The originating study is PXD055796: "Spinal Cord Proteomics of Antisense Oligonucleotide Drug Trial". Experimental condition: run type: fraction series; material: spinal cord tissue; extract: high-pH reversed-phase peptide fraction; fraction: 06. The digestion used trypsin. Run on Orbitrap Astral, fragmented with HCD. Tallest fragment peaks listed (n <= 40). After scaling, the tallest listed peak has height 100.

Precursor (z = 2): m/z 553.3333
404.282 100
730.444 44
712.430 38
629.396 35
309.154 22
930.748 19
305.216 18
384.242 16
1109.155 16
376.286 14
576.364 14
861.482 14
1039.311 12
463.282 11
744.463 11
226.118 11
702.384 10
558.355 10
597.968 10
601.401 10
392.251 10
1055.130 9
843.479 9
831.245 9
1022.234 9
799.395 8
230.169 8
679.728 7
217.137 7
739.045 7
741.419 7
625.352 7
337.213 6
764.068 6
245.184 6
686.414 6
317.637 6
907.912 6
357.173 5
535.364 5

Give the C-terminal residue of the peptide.
Leucine or isoleucine (L/I).

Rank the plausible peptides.
(tmtpro)-VPGATMLL
Confidence: fairly high

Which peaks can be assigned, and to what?
226.118 internal PGA; 245.184 y2; 305.216 tag ion; 376.286 a1; 404.282 b1; 558.355 b3; 601.401 a4; 629.396 b4; 702.384 y7; 712.430 b5-H2O; 730.444 b5; 843.479 b6-H2O; 861.482 b6

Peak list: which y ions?
y2 and y7.

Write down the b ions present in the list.
b1, b3, b4, b5 and b6.

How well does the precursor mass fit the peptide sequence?
Taking 553.3342 as the calculated m/z, the error equals -1.5 ppm.